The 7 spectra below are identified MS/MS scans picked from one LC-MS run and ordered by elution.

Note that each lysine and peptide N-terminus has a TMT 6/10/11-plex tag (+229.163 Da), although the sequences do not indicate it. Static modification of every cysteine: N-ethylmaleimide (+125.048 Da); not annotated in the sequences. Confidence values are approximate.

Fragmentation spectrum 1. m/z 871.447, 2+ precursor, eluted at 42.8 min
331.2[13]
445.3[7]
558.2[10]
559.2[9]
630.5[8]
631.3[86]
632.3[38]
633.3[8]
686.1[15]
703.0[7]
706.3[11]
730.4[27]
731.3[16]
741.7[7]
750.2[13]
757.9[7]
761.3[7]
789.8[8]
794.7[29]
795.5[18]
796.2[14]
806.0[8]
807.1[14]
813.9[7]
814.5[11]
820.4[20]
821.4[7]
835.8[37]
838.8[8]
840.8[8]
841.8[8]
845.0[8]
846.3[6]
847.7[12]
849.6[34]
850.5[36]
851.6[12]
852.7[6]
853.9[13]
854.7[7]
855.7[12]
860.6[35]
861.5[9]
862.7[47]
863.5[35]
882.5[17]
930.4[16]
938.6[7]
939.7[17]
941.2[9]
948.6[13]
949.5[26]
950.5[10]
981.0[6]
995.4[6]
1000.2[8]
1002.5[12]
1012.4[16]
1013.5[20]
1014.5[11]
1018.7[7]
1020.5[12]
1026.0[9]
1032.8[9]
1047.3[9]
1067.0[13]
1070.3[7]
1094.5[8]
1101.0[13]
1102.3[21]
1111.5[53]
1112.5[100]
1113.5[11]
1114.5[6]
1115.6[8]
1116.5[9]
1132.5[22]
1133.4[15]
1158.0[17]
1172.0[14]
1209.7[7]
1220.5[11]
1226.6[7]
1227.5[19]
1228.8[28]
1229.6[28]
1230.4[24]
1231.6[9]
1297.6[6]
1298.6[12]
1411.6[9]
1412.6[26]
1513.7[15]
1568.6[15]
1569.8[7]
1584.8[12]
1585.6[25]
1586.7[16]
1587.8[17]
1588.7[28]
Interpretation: TNADVMSALSQGYR
Match confidence: 99%
Annotated peaks: 331.2 is b(1), 445.3 is b(2), 631.3 is b(4), 632.3 is b(4) iso1, 706.3 is y(6)-17 or y(13)^2, 730.4 is b(5), 731.3 is b(5) iso1, 862.7 is precursor-18^2, 930.4 is b(7)-18, 948.6 is b(7), 995.4 is y(9)-17, 1002.5 is b(8)-17, 1012.4 is y(9), 1111.5 is y(10), 1115.6 is b(9)-17, 1132.5 is b(9), 1133.4 is b(9) iso1, 1209.7 is y(11)-17, 1226.6 is y(11), 1297.6 is y(12), 1411.6 is y(13)

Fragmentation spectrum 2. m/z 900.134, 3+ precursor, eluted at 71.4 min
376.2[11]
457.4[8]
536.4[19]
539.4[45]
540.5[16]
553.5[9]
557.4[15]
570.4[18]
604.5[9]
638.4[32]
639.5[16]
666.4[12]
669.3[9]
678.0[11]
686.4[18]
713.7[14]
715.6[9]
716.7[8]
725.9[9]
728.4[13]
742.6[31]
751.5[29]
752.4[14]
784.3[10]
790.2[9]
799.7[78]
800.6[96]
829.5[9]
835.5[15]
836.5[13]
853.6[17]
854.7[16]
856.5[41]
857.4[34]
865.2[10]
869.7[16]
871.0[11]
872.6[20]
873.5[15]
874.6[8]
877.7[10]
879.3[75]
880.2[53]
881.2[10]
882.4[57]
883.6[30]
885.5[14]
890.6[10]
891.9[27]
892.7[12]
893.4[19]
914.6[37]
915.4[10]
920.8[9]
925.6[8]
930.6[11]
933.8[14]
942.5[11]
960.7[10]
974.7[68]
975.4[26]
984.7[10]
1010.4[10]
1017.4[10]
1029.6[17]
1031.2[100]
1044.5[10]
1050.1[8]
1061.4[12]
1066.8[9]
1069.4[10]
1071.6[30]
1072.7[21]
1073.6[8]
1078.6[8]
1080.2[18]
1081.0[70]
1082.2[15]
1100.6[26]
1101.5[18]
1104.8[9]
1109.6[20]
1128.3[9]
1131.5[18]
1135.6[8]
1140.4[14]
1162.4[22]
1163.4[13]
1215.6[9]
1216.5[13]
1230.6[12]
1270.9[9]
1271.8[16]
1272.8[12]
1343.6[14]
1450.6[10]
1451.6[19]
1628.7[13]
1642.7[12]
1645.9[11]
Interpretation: GREGAEIEPWEDADYLVYK
Match confidence: 99%
Annotated peaks: 376.2 is y(1), 536.4 is b(8)^2, 539.4 is y(2), 540.5 is y(2) iso1, 638.4 is y(3), 639.5 is y(3) iso1, 678.0 is b(10)^2, 742.6 is b(11)^2, 751.5 is y(4), 752.4 is y(4) iso1, 799.7 is b(12)^2, 829.5 is b(6), 835.5 is b(13)^2, 879.3 is y(12)^2, 914.6 is y(5), 915.4 is y(5) iso1, 925.6 is b(7)-17, 942.5 is b(7), 974.7 is b(15)^2, 1029.6 is y(6), 1031.2 is b(16)^2, 1071.6 is b(8), 1072.7 is b(8) iso1, 1100.6 is y(7), 1101.5 is y(7) iso1, 1215.6 is y(8)

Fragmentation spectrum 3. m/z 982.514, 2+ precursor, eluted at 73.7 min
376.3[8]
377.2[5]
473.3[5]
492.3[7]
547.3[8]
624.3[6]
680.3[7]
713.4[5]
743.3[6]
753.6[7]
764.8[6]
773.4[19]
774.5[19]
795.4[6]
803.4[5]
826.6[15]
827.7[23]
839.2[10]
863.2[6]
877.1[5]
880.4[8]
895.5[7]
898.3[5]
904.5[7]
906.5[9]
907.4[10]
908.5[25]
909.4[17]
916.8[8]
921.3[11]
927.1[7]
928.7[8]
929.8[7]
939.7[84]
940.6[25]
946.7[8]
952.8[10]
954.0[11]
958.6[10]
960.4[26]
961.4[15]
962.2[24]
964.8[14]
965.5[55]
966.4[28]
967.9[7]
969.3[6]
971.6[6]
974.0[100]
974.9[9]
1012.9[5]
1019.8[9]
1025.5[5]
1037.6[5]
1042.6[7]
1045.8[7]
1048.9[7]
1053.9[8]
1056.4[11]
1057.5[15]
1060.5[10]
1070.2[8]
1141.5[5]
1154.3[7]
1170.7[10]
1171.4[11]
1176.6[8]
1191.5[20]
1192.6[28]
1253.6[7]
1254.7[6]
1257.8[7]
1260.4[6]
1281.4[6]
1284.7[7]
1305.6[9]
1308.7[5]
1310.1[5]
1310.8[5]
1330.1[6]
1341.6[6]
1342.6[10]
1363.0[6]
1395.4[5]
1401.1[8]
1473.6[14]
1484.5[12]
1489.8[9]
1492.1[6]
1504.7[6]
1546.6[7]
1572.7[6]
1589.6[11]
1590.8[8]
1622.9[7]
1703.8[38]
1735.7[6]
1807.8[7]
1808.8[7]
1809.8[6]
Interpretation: YVMGNNPADLLAVDSR
Match confidence: 90%
Annotated peaks: 492.3 is b(2), 547.3 is y(5), 680.3 is b(4), 773.4 is y(7), 880.4 is a(6), 908.5 is b(6), 909.4 is b(6) iso1, 974.0 is precursor-18^2, 1056.4 is y(10), 1170.7 is y(11), 1191.5 is b(9), 1284.7 is y(12), 1341.6 is y(13)

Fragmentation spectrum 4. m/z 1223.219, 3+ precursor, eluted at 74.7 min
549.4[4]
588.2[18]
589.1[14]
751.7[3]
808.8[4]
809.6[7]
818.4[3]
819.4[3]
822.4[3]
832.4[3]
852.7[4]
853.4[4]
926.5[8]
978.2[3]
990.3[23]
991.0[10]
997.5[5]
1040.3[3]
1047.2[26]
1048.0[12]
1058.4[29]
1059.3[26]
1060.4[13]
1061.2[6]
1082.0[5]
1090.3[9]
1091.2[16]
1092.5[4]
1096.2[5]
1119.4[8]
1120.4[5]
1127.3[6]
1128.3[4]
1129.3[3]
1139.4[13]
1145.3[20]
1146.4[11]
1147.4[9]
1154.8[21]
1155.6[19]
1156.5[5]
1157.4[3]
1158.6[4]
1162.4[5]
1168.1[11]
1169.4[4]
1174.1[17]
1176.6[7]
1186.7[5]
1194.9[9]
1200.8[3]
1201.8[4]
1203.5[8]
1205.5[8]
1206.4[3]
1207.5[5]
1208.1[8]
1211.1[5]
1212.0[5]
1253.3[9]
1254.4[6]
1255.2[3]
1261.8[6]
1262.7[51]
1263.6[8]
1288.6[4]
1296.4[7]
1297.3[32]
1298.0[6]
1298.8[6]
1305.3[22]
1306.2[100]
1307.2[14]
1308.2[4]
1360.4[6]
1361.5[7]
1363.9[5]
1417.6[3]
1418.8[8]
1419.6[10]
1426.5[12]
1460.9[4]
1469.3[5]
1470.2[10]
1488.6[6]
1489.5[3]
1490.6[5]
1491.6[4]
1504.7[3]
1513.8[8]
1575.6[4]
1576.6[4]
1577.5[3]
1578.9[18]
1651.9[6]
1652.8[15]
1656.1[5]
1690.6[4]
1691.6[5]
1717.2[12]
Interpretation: EGSWEKPNDDSFQNSGAQSSPETSMFESM
Match confidence: 99%
Annotated peaks: 588.2 is b(6)^2, 818.4 is b(5), 832.4 is y(7), 990.3 is b(13)^2, 1047.2 is b(14)^2, 1058.4 is y(9), 1090.3 is b(15)^2, 1119.4 is b(16)^2, 1145.3 is y(10), 1146.4 is y(10) iso1, 1154.8 is b(17)^2, 1158.6 is b(6)-17, 1253.3 is b(19)-18^2, 1360.4 is y(12), 1418.8 is b(22)^2, 1469.3 is b(23)^2, 1488.6 is y(14), 1489.5 is y(14) iso1, 1575.6 is y(15), 1576.6 is y(15) iso1, 1651.9 is b(26)^2

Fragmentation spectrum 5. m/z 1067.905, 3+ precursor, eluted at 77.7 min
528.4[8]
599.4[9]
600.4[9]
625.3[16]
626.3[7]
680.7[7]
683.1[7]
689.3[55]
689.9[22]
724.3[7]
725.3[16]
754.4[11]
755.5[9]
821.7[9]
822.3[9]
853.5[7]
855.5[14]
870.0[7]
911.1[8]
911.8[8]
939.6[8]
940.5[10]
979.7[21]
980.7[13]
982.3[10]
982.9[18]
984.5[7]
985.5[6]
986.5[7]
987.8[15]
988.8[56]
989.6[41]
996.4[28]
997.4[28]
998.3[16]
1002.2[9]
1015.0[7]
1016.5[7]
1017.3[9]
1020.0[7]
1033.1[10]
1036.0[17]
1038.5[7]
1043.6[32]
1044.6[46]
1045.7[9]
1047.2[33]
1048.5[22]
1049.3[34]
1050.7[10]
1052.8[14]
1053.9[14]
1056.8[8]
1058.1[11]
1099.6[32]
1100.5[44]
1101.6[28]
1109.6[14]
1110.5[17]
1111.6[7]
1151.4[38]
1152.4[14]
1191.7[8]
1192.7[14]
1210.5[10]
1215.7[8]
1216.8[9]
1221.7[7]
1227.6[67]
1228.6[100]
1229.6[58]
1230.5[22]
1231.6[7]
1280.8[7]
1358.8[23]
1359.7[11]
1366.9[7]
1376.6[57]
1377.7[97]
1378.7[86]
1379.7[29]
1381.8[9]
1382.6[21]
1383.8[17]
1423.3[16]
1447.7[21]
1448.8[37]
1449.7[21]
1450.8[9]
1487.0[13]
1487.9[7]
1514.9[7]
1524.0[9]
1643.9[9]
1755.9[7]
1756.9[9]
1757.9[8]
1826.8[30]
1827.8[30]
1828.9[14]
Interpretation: GLGPSLTEDQPGPYLAPGLLGSNIHQQGR
Match confidence: 90%
Annotated peaks: 625.3 is y(5), 626.3 is y(5) iso1, 724.3 is y(14)^2, 754.4 is b(6), 821.7 is b(14)^2, 853.5 is y(16)-18^2, 855.5 is b(7), 911.1 is y(17)^2, 984.5 is b(8), 996.4 is y(9), 1047.2 is b(19)^2, 1099.6 is b(9), 1109.6 is y(10) or y(21)^2, 1210.5 is b(10)-17, 1227.6 is b(10), 1376.6 is y(13), 1381.8 is b(12), 1447.7 is y(14)

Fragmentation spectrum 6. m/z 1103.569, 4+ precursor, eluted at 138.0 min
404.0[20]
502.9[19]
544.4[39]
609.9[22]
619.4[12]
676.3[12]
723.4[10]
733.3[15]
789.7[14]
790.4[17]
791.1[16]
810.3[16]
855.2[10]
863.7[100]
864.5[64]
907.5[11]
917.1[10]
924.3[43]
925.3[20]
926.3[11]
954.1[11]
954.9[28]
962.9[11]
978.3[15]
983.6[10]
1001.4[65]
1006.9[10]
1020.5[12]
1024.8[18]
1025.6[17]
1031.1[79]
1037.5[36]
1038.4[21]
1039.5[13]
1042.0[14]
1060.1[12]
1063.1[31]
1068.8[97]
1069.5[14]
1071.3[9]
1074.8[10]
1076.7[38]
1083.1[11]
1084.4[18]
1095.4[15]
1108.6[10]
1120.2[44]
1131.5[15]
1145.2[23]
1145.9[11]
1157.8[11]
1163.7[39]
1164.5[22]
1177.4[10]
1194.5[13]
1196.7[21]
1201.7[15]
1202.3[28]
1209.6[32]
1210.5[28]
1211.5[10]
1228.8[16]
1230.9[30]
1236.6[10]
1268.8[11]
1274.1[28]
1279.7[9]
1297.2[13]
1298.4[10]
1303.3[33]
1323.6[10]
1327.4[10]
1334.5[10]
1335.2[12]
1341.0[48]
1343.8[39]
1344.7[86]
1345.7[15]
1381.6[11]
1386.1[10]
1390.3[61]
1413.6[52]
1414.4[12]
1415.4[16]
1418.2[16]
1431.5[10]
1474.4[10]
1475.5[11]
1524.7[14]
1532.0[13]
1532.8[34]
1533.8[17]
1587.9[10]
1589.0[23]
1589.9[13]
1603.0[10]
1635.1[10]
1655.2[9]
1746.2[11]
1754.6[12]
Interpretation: AALPSHVVTMLDNFPTNLHPM[Oxidation]SQLSAAITALNSESNFAR
Match confidence: 85%
Annotated peaks: 502.9 is b(8)^2, 723.4 is y(6), 810.3 is y(7), 863.7 is b(14)^2, 924.3 is y(8), 925.3 is y(8) iso1, 1020.5 is y(9)-17, 1037.5 is y(9), 1038.4 is y(9) iso1, 1108.6 is y(10), 1163.7 is b(31)^3 or y(32)-18^3, 1209.6 is y(11), 1210.5 is y(11) iso1, 1236.6 is b(10), 1343.8 is y(25)^2, 1474.4 is y(27)^2 or b(25)^2, 1532.0 is y(28)^2

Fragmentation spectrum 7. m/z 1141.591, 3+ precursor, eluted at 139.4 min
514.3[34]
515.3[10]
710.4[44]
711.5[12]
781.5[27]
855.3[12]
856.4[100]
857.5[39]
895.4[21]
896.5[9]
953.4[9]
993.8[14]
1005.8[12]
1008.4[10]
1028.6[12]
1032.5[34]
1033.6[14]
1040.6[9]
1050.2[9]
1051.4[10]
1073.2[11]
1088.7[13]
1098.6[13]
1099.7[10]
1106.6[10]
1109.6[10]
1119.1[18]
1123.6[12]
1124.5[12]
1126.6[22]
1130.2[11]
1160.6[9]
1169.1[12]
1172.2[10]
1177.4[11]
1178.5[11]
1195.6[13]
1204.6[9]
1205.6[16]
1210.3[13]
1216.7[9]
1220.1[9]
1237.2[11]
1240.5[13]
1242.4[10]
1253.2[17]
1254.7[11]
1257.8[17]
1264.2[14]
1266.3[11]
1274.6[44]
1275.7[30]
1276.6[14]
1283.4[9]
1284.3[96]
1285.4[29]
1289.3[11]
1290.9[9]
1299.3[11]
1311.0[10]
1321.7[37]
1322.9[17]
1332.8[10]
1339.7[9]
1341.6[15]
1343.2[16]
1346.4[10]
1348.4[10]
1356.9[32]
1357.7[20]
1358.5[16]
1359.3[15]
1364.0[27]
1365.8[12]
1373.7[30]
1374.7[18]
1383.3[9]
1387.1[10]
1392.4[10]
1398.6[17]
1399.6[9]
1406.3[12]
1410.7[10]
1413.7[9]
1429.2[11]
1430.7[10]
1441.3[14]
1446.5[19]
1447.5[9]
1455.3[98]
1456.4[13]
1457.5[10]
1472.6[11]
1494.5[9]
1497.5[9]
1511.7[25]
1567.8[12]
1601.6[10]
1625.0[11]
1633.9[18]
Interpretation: ICGLDPSSTLGIYFEVVNQHNAPVPQGGR
Match confidence: 99%
Annotated peaks: 514.3 is y(5), 515.3 is y(5) iso1, 710.4 is y(7), 711.5 is y(7) iso1, 781.5 is y(8), 856.4 is b(5), 857.5 is b(5) iso1, 895.4 is y(9), 896.5 is y(9) iso1, 953.4 is b(6), 1032.5 is y(10), 1033.6 is y(10) iso1, 1098.6 is y(20)^2, 1160.6 is y(11), 1274.6 is y(12), 1275.7 is y(12) iso1, 1284.3 is y(24)^2, 1321.7 is b(21)^2, 1341.6 is b(10) or y(25)^2, 1356.9 is b(22)^2, 1373.7 is y(13), 1374.7 is y(13) iso1, 1398.6 is b(11) or y(26)^2, 1455.3 is b(24)^2, 1567.8 is b(26)^2, 1625.0 is b(28)^2

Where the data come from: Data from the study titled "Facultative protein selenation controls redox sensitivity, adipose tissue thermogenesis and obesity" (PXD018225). The origin of the sample is Mus musculus. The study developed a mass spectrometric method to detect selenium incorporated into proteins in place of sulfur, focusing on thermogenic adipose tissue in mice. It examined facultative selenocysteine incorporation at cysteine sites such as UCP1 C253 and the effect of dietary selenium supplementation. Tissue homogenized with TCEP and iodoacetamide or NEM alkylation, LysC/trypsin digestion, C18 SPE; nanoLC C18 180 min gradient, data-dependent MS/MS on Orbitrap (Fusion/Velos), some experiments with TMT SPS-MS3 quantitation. The protease used was trypsin. Note that the data were acquired on LTQ Orbitrap Velos with CID fragmentation. Fragment m/z values are accurate only to about 0.5.